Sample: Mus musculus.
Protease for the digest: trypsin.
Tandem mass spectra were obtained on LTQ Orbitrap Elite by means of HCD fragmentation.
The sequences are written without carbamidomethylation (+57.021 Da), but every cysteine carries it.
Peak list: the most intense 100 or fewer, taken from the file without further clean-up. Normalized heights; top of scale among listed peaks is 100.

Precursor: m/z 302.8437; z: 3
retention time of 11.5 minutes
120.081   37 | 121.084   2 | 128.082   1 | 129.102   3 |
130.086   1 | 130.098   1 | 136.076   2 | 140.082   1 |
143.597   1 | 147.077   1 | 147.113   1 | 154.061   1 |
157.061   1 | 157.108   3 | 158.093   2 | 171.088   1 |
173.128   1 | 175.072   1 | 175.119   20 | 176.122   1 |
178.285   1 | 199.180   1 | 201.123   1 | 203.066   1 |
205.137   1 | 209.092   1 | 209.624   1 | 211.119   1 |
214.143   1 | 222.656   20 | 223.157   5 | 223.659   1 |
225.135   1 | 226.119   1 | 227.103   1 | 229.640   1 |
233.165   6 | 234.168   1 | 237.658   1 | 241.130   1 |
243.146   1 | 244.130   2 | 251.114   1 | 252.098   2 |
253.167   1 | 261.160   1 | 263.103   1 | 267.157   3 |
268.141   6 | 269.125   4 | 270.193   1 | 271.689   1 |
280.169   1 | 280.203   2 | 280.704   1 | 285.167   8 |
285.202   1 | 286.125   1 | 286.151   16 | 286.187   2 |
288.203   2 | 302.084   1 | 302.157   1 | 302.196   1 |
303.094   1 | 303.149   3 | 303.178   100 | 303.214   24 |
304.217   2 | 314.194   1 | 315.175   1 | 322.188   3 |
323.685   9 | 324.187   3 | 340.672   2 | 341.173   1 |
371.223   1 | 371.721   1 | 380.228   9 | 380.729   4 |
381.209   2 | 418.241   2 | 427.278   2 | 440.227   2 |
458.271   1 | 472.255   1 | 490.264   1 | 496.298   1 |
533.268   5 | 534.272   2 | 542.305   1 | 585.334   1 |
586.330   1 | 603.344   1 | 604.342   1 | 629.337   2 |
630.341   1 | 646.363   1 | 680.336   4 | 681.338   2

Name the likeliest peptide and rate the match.
FLSDLRR (very high)

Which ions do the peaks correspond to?
120.081	imm F
222.656	y3++
175.119	y1+
380.228	y6++
323.685	y5++
233.165	a2+
223.157	y3++ 13C
380.729	y6++ 13C
157.108	y1-H2O+
324.187	y5++ 13C
121.084	imm F 13C
629.337	y5-NH3+
158.093	y1-NH3+
427.278	y3-NH3+
542.305	y4-NH3+
371.223	y6-H2O++
314.194	y2-NH3+
280.169	y4++
214.143	y3-NH3++
173.128	internal LS-CO
234.168	a2+ 13C
261.160	b2+
270.193	internal LR
371.721	y6-H2O++ 13C
630.341	y5-NH3+ 13C
223.659	y3++ 13C2
646.363	y5+
176.122	y1+ 13C
201.123	internal LS
315.175	y5-NH3++
472.255	internal SDLR
203.066	internal SD
175.072	internal SD-CO

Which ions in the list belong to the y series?
y1, y3, y4, y5 and y6.

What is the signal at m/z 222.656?
The identity of the m/z 222.656 peak is y3++: the last 3 residues (LRR), charge 2+.

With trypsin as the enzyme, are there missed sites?
After R6; 1 in total.

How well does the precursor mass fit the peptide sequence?
Since the calculated m/z is 302.8434, the error works out to +1.1 ppm.